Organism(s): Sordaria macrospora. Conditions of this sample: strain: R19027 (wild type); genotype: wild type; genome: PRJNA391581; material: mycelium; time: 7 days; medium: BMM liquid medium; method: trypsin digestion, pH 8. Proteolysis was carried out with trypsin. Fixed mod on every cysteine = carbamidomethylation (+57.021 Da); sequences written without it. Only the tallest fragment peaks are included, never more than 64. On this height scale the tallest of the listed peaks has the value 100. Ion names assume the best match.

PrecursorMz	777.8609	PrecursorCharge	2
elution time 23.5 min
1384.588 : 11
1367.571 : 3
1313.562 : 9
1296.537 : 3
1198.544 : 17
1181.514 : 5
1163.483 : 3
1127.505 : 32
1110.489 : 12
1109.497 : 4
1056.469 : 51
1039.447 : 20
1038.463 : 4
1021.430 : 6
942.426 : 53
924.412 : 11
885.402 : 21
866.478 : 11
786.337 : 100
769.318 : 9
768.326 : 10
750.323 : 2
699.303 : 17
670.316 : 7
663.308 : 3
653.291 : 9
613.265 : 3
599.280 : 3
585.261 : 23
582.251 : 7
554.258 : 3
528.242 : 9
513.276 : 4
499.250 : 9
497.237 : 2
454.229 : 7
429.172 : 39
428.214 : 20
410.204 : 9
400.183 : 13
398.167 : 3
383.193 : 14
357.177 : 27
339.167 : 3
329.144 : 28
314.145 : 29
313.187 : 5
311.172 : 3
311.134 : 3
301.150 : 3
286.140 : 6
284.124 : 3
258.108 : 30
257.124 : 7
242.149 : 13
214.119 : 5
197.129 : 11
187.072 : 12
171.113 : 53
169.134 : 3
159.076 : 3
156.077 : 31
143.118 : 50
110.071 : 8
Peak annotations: immonium H at 110.071 | a2 at 143.118 | y1 at 156.077 | int. GT at 159.076 | b2 at 171.113 | int. AD at 187.072 | b3 at 242.149 | y2 at 257.124 | int. ADA at 258.108 | int. VAD at 286.140 | int. VSN at 301.150 | y3 at 314.145 | int. ADAA at 329.144 | b4-H2O at 339.167 | b4 at 357.177 | b5-H2O at 410.204 | b5 at 428.214 | y4 at 429.172 | b6 at 499.250 | y5 at 528.242 | y6 at 585.261 | b8-NH3 at 653.291 | b8 at 670.316 | y7 at 699.303 | y8-H2O at 768.326 | y8 at 786.337 | y9 at 885.402 | y10-H2O at 924.412 | y10 at 942.426 | y11-H2O at 1038.463 | y11-NH3 at 1039.447 | y11 at 1056.469 | y12-H2O at 1109.497 | y12-NH3 at 1110.489 | y12 at 1127.505 | y13-NH3 at 1181.514 | y13 at 1198.544 | y14-NH3 at 1296.537 | y14 at 1313.562 | y15-NH3 at 1367.571
Top candidate: AVADAANGVSNGVN[+0.9840]GTH
Posterior probability: 99%
Intensity explained: 85%
Bonds covered: 15 of 16
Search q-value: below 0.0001
Residues whose order the peaks leave open: A1-V2